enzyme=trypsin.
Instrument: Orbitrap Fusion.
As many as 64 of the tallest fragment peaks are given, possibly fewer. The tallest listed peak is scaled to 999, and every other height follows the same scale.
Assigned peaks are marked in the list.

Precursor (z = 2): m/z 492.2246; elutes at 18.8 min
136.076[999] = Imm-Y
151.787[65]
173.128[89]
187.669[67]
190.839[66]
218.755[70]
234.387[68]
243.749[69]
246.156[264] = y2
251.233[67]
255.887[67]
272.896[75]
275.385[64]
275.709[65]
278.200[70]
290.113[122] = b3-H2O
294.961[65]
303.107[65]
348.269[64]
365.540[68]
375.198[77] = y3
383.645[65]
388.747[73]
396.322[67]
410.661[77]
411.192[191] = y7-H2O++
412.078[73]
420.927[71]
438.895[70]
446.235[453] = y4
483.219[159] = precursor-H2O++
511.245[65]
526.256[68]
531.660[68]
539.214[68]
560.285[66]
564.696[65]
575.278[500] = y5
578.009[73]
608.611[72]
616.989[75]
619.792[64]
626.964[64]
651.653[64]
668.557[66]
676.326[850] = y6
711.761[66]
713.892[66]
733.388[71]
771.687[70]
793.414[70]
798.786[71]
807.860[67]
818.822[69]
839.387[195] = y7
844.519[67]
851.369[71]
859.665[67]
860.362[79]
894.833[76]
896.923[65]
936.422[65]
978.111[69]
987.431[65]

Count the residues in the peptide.
The peptide has 9 residues.

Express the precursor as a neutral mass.
It comes to 982.435 Da, via (m/z − 1.00728) × 2.

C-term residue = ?
Arginine (R)

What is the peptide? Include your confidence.
GSYTEAEAR
Estimated probability: 0.99